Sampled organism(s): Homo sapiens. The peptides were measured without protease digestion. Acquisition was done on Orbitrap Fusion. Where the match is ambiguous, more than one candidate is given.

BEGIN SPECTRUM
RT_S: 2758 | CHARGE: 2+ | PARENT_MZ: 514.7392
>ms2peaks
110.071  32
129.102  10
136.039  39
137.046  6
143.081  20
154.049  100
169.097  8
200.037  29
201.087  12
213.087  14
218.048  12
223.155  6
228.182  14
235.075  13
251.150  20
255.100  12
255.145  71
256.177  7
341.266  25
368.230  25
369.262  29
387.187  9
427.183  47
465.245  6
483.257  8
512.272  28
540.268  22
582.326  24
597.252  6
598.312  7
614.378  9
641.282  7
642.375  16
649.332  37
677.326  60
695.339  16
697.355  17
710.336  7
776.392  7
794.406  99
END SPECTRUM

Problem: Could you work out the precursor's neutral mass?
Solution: Subtract 1.00728 from the m/z and multiply the result by 2: 1027.464 Da.

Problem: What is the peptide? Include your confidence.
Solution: SM(ox)PDVDLHV
Assignment confidence: 99%

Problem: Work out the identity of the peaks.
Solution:
ion	m/z
H immonium	110.071
b_2	235.075
y_2	255.145
y_3	368.230
int. PDVD	427.183
y_4-H2O	465.245
y_4	483.257
int. PDVDL	540.268
y_5	582.326
b_6-CH4SO	597.252
int. PDVDLH	677.326
y_6	697.355
b_7-CH4SO	710.336
y_7-H2O	776.392
y_7	794.406

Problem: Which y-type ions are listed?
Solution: y2, y3, y4, y5, y6 and y7.

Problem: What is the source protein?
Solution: Neuroblast differentiation-associated protein AHNAK (AHNAK, Q09666), residues 698 to 706.

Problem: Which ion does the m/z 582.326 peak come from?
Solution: Ion: y_5. m/z: 582.326. Corresponds to the last 5 residues (VDLHV), charge 1+.